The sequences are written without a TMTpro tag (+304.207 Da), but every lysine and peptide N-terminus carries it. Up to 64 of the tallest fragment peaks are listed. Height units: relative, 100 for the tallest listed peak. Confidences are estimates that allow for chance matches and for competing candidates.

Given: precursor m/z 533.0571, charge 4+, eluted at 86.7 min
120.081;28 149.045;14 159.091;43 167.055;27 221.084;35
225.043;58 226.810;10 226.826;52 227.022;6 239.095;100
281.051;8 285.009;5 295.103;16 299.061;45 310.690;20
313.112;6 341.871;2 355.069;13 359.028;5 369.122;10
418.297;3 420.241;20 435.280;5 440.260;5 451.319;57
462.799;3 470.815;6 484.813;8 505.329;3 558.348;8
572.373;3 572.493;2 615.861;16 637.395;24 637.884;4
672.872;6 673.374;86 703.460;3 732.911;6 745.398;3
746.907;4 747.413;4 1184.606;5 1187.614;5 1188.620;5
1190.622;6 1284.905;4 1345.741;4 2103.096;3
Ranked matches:
  RPPITVFDDFWK	secure
PTMs: only the fixed ones; Bonds covered: 7 of 11
Peak assignments:
m/z 120.081: immonium F
m/z 159.091: immonium W
m/z 310.690: y2-NH3²⁺
m/z 435.280: b5²⁺
m/z 451.319: y1
m/z 484.813: b6²⁺
m/z 558.348: b7²⁺
m/z 615.861: b8²⁺
m/z 637.395: y2
m/z 673.374: b9²⁺
m/z 746.907: b10²⁺
m/z 747.413: b10²⁺+i
m/z 1345.741: b9

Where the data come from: enzyme=trypsin. Spectra were acquired on Orbitrap Fusion Lumos.